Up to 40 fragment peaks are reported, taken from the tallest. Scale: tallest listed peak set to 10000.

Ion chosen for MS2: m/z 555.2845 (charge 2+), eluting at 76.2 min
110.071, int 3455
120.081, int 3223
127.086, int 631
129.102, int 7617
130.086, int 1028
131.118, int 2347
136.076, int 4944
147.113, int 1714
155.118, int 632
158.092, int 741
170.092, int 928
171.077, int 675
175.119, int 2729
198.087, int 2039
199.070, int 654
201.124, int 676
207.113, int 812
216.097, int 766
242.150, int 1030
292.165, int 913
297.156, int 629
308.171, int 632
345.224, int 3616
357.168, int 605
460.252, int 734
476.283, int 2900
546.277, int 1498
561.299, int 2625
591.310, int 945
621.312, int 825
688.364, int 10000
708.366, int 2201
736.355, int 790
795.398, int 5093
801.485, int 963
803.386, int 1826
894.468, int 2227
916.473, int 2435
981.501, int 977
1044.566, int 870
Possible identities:
#1 QSVSFTDGLR	99%
Chemical formula: C47H76N14O17
Share of listed intensity explained: 37%
Cleavages seen: 8 of 9
Protein: FERM, ARHGEF and pleckstrin domain-containing protein 2 (Farp2, Q91VS8)
Protein positions: 386-395
Fragment assignments:
y_7: 795.398
y_3: 345.224
imm(F): 120.081
y_1: 175.119
y_5: 561.299
y_8: 894.468
y_6: 708.366
b_2-H2O: 198.087
precursor-H2O^2+: 546.277
y_9: 981.501
b_2: 216.097
y_1-NH3: 158.092
y_4: 460.252
b_2-NH3: 199.070
b_3-H2O: 297.156
Probable second peptide in the scan: LQDTYKLDPDTISR (3+, m/z 555.62): b_2 242.150, y_4 476.283, y_5 591.310, y_6 688.364, y_7 803.386, y_8 916.473, y_9 1044.566

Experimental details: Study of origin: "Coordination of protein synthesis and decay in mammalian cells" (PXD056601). Biological source: Mus musculus. Cleavage enzyme: trypsin. Acquired on Orbitrap Exploris 480 with HCD.